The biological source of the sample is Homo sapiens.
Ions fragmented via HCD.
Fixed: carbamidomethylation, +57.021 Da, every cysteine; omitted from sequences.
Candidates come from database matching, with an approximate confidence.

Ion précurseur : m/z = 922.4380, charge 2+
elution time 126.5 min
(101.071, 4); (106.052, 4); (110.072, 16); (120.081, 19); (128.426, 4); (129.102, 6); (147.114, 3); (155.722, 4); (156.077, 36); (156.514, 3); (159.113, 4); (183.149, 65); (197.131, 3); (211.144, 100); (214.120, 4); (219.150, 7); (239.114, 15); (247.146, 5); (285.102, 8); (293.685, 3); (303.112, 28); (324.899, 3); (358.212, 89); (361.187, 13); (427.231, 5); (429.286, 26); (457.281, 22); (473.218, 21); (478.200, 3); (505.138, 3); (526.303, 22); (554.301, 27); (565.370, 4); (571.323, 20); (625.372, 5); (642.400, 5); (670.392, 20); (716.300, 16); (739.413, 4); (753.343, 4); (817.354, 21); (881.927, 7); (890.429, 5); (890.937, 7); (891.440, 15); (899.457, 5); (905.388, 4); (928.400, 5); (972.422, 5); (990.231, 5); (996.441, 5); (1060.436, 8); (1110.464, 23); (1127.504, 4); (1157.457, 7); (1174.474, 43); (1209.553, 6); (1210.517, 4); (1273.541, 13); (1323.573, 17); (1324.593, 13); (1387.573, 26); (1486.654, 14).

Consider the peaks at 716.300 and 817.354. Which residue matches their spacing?
Measured gap 101.054 versus residue mass 101.048: a match to threonine (T).

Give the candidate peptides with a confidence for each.
1. PLFVNVNDQTNEGIM(+15.99)H (confidence 0.99)

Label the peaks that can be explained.
156.077 = y_1 | 303.112 = y_2 | 473.218 = y_4 | 716.300 = y_6 | 817.354 = y_7 | 1060.436 = y_9 | 1174.474 = y_10 | 1273.541 = y_11 | 1387.573 = y_12 | 1486.654 = y_13 | 211.144 = b_2 | 358.212 = b_3 | 457.281 = b_4 | 571.323 = b_5 | 670.392 = b_6 | 899.457 = b_8 | 239.114 = y_2-CH4SO | 285.102 = y_2-H2O | 996.441 = y_9-CH4SO | 1157.457 = y_10-NH3 | 1209.553 = y_11-CH4SO | 554.301 = b_5-NH3 | 183.149 = a_2 | 429.286 = a_4 | 642.400 = a_6 | 214.120 = int VN | 219.150 = int FV-CO | 247.146 = int FV | 361.187 = int FVN | 427.231 = int VNVN | 101.071 = immonium Q | 110.072 = immonium H | 120.081 = immonium F

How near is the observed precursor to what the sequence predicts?
The mass error is +2.4 ppm, as the calculated m/z is 922.4358.